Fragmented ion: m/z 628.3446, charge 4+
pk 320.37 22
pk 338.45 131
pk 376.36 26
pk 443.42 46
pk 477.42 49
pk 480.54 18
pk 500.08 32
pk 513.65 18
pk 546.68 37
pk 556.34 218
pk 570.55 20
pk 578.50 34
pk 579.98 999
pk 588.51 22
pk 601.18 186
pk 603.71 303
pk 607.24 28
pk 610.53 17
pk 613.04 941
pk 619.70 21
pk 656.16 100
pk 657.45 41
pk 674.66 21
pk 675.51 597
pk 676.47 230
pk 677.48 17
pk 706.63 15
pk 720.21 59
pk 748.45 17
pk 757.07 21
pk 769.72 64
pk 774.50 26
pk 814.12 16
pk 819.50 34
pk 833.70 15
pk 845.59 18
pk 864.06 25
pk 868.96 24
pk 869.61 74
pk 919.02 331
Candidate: (+229.16)-GQWFHISDTHVQAVPTTK(+229.16)
Estimated confidence: very strong
Could also be: none in contention
Modified residues: a TMT 6/10/11-plex tag on the N-terminus and a TMT 6/10/11-plex tag on K18
Cleavages seen: 10 of 17
From protein: Ubiquitin carboxyl-terminal hydrolase 16 (USP16, Q9Y5T5)
Protein's organism: Homo sapiens
Observed mass: 2509.349 Da
Order not shown by the fragments: G1-F4, S7-D8, T9-Q12
Fragment matches:
pk 320.37 22 [none]
pk 338.45 131 [y4(2+)]
pk 376.36 26 [y1]
pk 443.42 46 [b5(2+)]
pk 477.42 49 [y2]
pk 480.54 18 [none]
pk 500.08 32 [none]
pk 513.65 18 [none]
pk 546.68 37 [none]
pk 556.34 218 [b12(3+)]
pk 570.55 20 [none]
pk 578.50 34 [y3]
pk 579.98 999 [b13(3+)]
pk 588.51 22 [none]
pk 601.18 186 [b8(2+)]
pk 603.71 303 [none]
pk 607.24 28 [none]
pk 610.53 17 [none]
pk 613.04 941 [b14(3+)]
pk 619.70 21 [none]
pk 656.16 100 [y10(2+)]
pk 657.45 41 [y4-H2O]
pk 674.66 21 [none]
pk 675.51 597 [y4]
pk 676.47 230 [y4 M+1]
pk 677.48 17 [none]
pk 706.63 15 [none]
pk 720.21 59 [none]
pk 748.45 17 [b4]
pk 757.07 21 [y12(2+)]
pk 769.72 64 [none]
pk 774.50 26 [y5]
pk 814.12 16 [none]
pk 819.50 34 [none]
pk 833.70 15 [none]
pk 845.59 18 [y6]
pk 864.06 25 [none]
pk 868.96 24 [b13(2+)]
pk 869.61 74 [none]
pk 919.02 331 [none]

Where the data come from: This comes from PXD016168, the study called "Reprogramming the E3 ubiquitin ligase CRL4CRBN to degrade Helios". The sample was obtained from Homo sapiens. Proteolytic enzyme: trypsin. The spectra come from Orbitrap Fusion Lumos, and fragmentation was by CID. Fragment masses are of low resolution, good to about 0.5 m/z.